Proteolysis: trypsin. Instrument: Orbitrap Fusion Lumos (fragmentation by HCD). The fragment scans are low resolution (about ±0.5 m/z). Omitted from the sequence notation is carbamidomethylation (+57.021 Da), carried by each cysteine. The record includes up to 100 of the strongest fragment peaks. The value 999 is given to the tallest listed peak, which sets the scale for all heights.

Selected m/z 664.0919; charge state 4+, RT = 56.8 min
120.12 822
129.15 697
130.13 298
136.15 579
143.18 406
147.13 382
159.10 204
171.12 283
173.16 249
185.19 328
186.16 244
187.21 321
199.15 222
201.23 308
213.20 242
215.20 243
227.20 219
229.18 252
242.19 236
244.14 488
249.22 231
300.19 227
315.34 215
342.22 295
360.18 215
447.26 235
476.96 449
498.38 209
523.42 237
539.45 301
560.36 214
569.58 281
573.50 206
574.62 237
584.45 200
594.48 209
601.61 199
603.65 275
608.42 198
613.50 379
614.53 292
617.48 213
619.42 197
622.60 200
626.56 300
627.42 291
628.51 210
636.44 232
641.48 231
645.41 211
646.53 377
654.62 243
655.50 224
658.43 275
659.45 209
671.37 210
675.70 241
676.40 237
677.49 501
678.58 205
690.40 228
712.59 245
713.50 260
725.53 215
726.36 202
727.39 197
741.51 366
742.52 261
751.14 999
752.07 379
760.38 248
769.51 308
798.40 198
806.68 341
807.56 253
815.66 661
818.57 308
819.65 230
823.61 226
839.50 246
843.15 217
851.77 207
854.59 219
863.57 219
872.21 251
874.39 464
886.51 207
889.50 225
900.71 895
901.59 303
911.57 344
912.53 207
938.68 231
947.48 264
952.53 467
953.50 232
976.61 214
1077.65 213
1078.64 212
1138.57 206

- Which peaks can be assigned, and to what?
  147.13 -> y1 | 690.40 -> y6 | 818.57 -> y7 | 889.50 -> y8 | 976.61 -> y9 | 1077.65 -> y10 | 539.45 -> y10++ | 677.49 -> y12++ | 751.14 -> y13++ | 815.66 -> y14++ | 872.21 -> y15++ | 900.71 -> y16++ | 498.38 -> b5 | 613.50 -> b6 | 741.51 -> b7 | 854.59 -> b8 | 911.57 -> b9 | 839.50 -> b15++ | 129.15 -> y1-H2O | 120.12 -> immonium F | 912.53 -> b9 M+1

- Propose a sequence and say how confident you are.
  GKQLADQLGLEFFETSAKDNTNVK, 99%

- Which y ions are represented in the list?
  y1, y6, y7, y8, y9, y10, y12, y13, y14, y15 and y16.

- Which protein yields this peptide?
  Ras-related protein Rab-3 (A0A913XWJ1), residues 149 to 172.